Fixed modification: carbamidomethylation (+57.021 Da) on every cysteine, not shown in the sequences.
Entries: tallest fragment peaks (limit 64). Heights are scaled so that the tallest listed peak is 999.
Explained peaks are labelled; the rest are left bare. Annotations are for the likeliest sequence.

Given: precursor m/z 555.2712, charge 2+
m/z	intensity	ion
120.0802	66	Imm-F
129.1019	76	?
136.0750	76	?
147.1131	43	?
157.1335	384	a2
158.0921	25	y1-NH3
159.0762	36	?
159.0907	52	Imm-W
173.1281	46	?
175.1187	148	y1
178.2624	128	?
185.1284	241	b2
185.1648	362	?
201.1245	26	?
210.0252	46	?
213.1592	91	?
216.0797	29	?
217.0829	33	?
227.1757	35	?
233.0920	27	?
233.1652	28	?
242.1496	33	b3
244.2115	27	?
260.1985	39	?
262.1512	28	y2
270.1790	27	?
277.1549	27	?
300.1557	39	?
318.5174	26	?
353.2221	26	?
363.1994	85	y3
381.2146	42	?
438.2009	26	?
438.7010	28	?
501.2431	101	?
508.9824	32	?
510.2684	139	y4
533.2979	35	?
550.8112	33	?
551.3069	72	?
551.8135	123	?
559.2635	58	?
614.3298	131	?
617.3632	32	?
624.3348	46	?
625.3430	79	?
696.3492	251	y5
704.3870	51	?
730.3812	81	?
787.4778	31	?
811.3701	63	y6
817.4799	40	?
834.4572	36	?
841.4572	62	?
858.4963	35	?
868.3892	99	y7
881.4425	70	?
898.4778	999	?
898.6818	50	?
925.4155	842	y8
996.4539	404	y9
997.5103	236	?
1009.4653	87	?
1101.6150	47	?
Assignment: LAGGDWFTSR
Chance of being right: 0.99
Modifications: none
Elemental formula: C50H72N14O15
Monoisotopic mass: 1108.5302 Da
Error: -2.1 ppm
Bonds covered: 9 of 9
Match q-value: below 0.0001
Source protein: Serine/threonine-protein phosphatase 2A 65 kDa regulatory subunit A alpha isoform (Ppp2r1a, Q76MZ3)
Position in protein: 135-144
Observed mass: 1108.528 Da
Residues the ladder does not order: none
Apparently also in the isolation window: IVGNLLYYR (2+), giving 213.1592 [b2], 270.1790 [b3], 501.2431 [y3], 614.3298 [y4], 841.4572 [y6], 898.4778 [y7]

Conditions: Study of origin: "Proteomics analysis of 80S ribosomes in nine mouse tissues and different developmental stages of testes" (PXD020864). The analysed material came from Mus musculus. Conditions of this sample: material: liver; time: adult; extract: 80S ribosome (monosome) proteins. enzyme=trypsin. Tandem mass spectra were obtained on Orbitrap Fusion Lumos by means of HCD fragmentation.